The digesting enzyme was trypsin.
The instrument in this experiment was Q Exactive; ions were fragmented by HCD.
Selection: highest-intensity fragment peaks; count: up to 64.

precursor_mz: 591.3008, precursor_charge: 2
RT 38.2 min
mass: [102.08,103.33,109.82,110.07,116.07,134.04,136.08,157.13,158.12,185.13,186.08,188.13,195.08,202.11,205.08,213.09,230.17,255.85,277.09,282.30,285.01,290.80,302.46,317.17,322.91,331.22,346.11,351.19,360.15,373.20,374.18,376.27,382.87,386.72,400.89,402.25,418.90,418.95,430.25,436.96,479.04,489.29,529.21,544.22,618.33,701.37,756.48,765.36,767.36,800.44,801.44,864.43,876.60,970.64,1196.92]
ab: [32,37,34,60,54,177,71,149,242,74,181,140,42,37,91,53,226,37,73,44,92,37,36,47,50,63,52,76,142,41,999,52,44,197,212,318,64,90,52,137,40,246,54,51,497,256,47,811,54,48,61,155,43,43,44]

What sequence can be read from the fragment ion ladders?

The uncharged mass of the precursor at m/z 591.3008 (2+) is 1180.587 Da.

In the b series, reading runs from the N-terminus and begins at a proton (1.007):
b1 331.22: +330.21 = T with the terminal +229.16
b2 402.25: +71.03 = A
b3 489.29: +87.04 = S
b4 618.33: +129.04 = E
b5 765.36: +147.03 = M(+15.99)
b6 864.43: +99.07 = V
Delta (MH+ - H2O - last b): 299.15 = a gap that fits L/I + W (order open)

So far the sequence reads (tmt)-TASEM(ox)V[299.15 Da], with masses in place of the unread parts.

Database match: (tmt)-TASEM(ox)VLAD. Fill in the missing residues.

The gap of 299.15 is LAD, calculated 299.148.
Total: 1180.585 Da calculated, 1180.587 Da from the precursor.

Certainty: firm, 99%
Ions assigned:
  765.36 b5
  618.33 b4
  402.25 b2
  701.37 b5-64
  489.29 b3
  230.17 cleaved tag
  134.04 y1
  864.43 b6
  205.08 y2
  331.22 b1
  800.44 b6-64